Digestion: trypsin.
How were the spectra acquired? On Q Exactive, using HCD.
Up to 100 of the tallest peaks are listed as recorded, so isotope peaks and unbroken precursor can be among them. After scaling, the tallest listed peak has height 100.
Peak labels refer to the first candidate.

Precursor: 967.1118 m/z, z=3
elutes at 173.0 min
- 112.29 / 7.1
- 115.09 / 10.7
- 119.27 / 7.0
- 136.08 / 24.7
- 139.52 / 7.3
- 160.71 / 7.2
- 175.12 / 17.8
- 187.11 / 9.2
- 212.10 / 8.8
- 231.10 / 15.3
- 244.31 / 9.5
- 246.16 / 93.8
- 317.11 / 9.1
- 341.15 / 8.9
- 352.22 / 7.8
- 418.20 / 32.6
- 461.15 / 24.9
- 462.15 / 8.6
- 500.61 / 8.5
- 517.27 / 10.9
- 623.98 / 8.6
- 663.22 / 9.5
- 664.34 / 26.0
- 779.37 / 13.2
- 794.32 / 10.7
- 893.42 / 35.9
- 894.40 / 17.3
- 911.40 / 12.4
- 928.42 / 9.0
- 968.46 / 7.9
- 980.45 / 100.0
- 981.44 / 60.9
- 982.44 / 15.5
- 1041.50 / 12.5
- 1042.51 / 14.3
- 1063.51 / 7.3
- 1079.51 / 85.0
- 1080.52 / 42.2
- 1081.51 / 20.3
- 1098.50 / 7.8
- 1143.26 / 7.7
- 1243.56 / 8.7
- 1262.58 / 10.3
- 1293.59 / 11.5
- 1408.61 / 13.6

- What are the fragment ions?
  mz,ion
175.12,y1 +R
246.16,y2 +A
418.20,y4 +GD
517.27,y5 +V
664.34,y6 +F
779.37,y7 +D
893.42,y8 +N
980.45,y9 +S
1079.51,y10 +V
1293.59,y12 +DV
1408.61,y13 +D
928.42,b10
1041.50,b11 +L
1098.50,b12 +G
1262.58,y24-NH3 2+
212.10,b3-H2O
341.15,b4-H2O
911.40,b10-NH3
1081.51,b12-NH3
1243.56,b13-H2O
115.09,a2
187.11,int(VS)
231.10,int(TE)
317.11,int(SND)
461.15,int(TEDD)
136.08,imm(Y)
462.15,int(TEDD) 13C
981.44,y9 13C
982.44,y9 13C2
1042.51,b11 13C
1080.52,y10 13C

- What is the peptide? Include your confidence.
  AASEGPMNGILGYTEDDVVSNDFVGDAR
Certainty: 0.99

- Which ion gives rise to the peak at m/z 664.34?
  m/z 664.34, ion y6, the last 6 residues (FVGDAR), charge 1+.